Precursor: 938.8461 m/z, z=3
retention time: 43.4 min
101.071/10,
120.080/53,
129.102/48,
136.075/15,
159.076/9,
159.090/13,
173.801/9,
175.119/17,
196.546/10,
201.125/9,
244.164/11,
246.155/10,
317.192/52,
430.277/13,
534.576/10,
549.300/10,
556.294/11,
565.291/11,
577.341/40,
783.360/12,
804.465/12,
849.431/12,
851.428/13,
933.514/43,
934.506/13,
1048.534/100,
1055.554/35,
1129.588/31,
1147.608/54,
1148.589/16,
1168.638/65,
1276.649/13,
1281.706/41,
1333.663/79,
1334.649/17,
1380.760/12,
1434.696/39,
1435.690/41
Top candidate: LKELELN[Deamidated]DVLIVTGEVDENLFLAAR (0.85)
Modifications: deamidation on N7; Molecular formula: C126H208N30O42; Calculated mass: 2813.5062 Da; Matched intensity: 75%; Bond coverage: 15 of 24; From protein: Large ribosomal subunit protein uL4 (rplD, Q9KNY5); Residues: 137-161; Species: Vibrio cholerae; Neutral mass: 2813.516 Da
Peak identities: 1048.534 = y9; 1333.663 = y12; 1168.638 = b10; 1147.608 = y10; 120.080 = Imm-F; 317.192 = y3; 933.514 = y8; 1281.706 = b11; 1435.690 = y13 isotope; 577.341 = y5; 1434.696 = y13; 1055.554 = b9; 1129.588 = y10-H2O; 175.119 = y1; 430.277 = y4; 1276.649 = y11; 804.465 = y7; 565.291 = y10-H2O^2+; 246.155 = y2; 159.076 = int(TG)

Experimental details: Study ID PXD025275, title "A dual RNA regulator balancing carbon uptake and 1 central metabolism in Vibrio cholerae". The sample under study is from Vibrio cholerae O1 biovar El Tor str. N16961. Experimental condition: material: cell lysate immunoprecipitate; genotype: wild type with empty vector control; treatment: anti-FLAG pull-down; medium: LB; time: mid-log phase. Digestion enzyme: trypsin. The peptide ions were fragmented by HCD; the mass spectrometer was Q Exactive Plus.